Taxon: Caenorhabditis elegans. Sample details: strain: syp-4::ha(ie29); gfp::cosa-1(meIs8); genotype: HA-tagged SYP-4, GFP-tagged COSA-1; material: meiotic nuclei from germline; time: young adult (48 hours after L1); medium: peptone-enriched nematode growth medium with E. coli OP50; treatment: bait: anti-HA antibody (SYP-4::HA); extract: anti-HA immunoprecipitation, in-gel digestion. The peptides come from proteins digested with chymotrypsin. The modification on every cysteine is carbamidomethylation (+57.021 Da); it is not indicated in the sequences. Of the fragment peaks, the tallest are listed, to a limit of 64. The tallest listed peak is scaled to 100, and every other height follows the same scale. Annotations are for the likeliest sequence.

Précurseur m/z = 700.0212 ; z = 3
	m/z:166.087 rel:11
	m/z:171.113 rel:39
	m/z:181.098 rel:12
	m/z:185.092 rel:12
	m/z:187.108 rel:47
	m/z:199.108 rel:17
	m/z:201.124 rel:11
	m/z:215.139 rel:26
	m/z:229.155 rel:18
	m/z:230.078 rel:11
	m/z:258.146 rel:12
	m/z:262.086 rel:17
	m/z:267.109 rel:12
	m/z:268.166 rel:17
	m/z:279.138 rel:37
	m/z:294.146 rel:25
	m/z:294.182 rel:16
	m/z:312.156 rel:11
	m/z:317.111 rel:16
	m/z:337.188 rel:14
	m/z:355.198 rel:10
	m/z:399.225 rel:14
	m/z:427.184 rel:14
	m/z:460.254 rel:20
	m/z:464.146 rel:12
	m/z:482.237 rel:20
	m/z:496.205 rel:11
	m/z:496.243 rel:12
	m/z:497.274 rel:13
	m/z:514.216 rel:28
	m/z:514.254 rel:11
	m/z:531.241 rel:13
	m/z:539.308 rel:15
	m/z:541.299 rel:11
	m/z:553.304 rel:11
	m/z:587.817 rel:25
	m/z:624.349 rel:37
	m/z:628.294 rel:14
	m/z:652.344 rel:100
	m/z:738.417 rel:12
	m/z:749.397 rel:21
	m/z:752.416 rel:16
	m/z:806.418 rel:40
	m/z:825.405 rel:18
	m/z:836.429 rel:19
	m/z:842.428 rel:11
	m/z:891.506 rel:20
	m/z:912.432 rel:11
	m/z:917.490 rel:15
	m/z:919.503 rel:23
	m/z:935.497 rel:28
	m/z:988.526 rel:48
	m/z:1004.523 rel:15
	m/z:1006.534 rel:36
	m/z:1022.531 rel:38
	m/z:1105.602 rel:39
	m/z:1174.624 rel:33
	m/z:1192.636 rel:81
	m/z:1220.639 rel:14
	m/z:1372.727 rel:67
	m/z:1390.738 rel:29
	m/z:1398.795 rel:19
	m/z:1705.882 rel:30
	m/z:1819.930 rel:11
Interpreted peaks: [(652.344, "b6"), (1192.636, "b12"), (1372.727, "b14-H2O"), (988.526, "b10-H2O"), (187.108, "internal-SV"), (806.418, "b8"), (1105.602, "b11"), (171.113, "b2"), (624.349, "a6"), (279.138, "y2"), (1006.534, "b10"), (1174.624, "b12-H2O"), (1705.882, "b17"), (1390.738, "b14"), (215.139, "y2-CH4SO"), (587.817, "b12-H2O 2+"), (919.503, "b9"), (749.397, "b7"), (482.237, "internal-SKEH"), (891.506, "a9"), (460.254, "b9 2+"), (262.086, "internal-NM[Oxidation]"), (268.166, "internal-PGL"), (199.108, "internal-PT"), (317.111, "internal-SDN"), (752.416, "b15 2+"), (628.294, "internal-PTLSDN"), (399.225, "internal-SPTL"), (531.241, "y5-CH4SO"), (497.274, "b5-H2O"), (258.146, "b3"), (464.146, "internal-SDNM[Oxidation]"), (181.098, "internal-PT-H2O"), (185.092, "internal-SP"), (267.109, "internal-EH"), (1819.930, "b18"), (553.304, "b11 2+"), (201.124, "internal-IS"), (514.254, "internal-PTLSD"), (230.078, "internal-DN"), (541.299, "internal-PGLSVS"), (842.428, "y8-CH4SO"), (355.198, "internal-PGLS")]
First choice: GISKEHPGLSVSPTLSDNM[Oxidation]L
Chance of being right: 99%
PTMs: oxidation on M19
Theoretical neutral mass: 2097.0412 Da
Precursor mass error: +0.3 ppm
Intensity explained: 75%
Bonds covered: 13 of 19
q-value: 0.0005
Measured neutral mass: 2097.042 Da